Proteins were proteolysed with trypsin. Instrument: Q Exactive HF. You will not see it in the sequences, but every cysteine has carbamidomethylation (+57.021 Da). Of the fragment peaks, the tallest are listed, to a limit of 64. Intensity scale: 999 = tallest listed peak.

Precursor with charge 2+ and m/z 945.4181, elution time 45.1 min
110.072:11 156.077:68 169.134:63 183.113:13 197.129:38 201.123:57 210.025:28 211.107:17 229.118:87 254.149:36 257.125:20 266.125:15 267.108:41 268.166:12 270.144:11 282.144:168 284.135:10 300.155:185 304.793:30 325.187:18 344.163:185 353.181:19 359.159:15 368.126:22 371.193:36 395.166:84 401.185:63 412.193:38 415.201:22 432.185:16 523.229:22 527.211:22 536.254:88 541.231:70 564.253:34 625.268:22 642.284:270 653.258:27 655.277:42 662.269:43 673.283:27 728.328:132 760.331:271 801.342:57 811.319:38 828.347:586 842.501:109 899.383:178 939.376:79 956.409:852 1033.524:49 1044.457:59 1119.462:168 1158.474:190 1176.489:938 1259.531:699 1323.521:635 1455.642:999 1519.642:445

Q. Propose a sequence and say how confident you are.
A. {"EVAAPVM[+15.9949]GYGAGETEQQH": "very high"}

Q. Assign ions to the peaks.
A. 110.072 = imm H; 156.077 = y1; 169.134 = int. PV-CO; 197.129 = int. PV; 201.123 = a2; 211.107 = b2-H2O; 229.118 = b2; 257.125 = int. QQ; 266.125 = y2-H2O; 267.108 = y2-NH3; 268.166 = int. APV; 282.144 = b3-H2O; 284.135 = y2; 300.155 = b3; 344.163 = int. PVM[+15.9949]; 353.181 = b4-H2O; 368.126 = int. M[+15.9949]GY; 371.193 = b4; 395.166 = y3-NH3; 401.185 = int. PVM[+15.9949]G; 412.193 = y3; 415.201 = int. APVM[+15.9949]; 523.229 = y4-H2O; 541.231 = y4; 642.284 = y5; 653.258 = y12-H2O^2; 662.269 = y12^2; 728.328 = y14-CH4SO^2; 760.331 = y14^2; 811.319 = y7-NH3; 828.347 = y7; 899.383 = y8; 939.376 = y9-NH3; 956.409 = y9; 1119.462 = y10; 1158.474 = y11-H2O; 1176.489 = y11; 1259.531 = y12-CH4SO; 1323.521 = y12; 1455.642 = y14-CH4SO; 1519.642 = y14

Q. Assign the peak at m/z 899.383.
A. That's y8 at m/z 899.383, in other words the last 8 residues (AGETEQQH), charge 1+.

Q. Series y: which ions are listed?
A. y1, y2, y3, y4, y5, y7, y8, y9, y10, y11, y12 and y14.

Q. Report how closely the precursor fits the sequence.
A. The calculated m/z is 945.4203, so the error is -2.4 ppm.

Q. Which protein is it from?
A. Glycosyltransferase subfamily 4-like N-terminal domain-containing protein (CHLRE_12g516550v5, A0A2K3D3T2), residues 375 to 392.